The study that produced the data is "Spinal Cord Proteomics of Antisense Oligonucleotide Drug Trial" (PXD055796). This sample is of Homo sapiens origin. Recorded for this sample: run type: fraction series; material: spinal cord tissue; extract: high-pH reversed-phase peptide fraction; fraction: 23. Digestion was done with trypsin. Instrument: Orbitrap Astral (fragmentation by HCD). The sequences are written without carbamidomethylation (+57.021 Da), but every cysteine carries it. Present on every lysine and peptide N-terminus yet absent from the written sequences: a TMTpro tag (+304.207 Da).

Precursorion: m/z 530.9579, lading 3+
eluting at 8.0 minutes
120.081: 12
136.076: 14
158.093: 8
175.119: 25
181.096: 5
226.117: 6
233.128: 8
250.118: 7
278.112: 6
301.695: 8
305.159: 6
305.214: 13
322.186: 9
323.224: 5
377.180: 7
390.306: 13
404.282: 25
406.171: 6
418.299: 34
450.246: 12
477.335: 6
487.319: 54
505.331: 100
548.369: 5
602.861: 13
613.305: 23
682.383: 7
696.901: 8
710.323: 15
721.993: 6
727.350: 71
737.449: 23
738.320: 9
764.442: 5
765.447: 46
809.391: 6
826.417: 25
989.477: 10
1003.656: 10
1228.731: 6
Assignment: LSPYVNYQFR
Estimated confidence: very strong
Mods: only the fixed ones
Elemental formula: C69[13C]7H112N16[15N]2O19
Error: -0.5 ppm
Backbone bonds with an ion: 9 of 9
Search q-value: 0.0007
Source protein: Neurofascin (NFASC, O94856)
Protein positions: 692-701
Protein's organism: Homo sapiens
Neutral mass: 1589.852 Da
Annotated peaks:
120.081: 12 = Imm-F
136.076: 14 = Imm-Y
158.093: 8 = y1-NH3
175.119: 25 = y1
181.096: 5 = ?
226.117: 6 = ?
233.128: 8 = ?
250.118: 7 = internal NY-CO
278.112: 6 = internal NY
301.695: 8 = ?
305.159: 6 = y2-NH3
305.214: 13 = whole tag
322.186: 9 = y2
323.224: 5 = ?
377.180: 7 = internal YVN
390.306: 13 = a1
404.282: 25 = ?
406.171: 6 = internal NYQ
418.299: 34 = b1
450.246: 12 = y3
477.335: 6 = a2
487.319: 54 = b2-H2O
505.331: 100 = b2
548.369: 5 = ?
602.861: 13 = ?
613.305: 23 = y4
682.383: 7 = ?
696.901: 8 = ?
710.323: 15 = y5-NH3
721.993: 6 = ?
727.350: 71 = y5
737.449: 23 = a4
738.320: 9 = ?
764.442: 5 = ?
765.447: 46 = b4
809.391: 6 = y6-NH3
826.417: 25 = y6
989.477: 10 = y7
1003.656: 10 = ?
1228.731: 6 = ?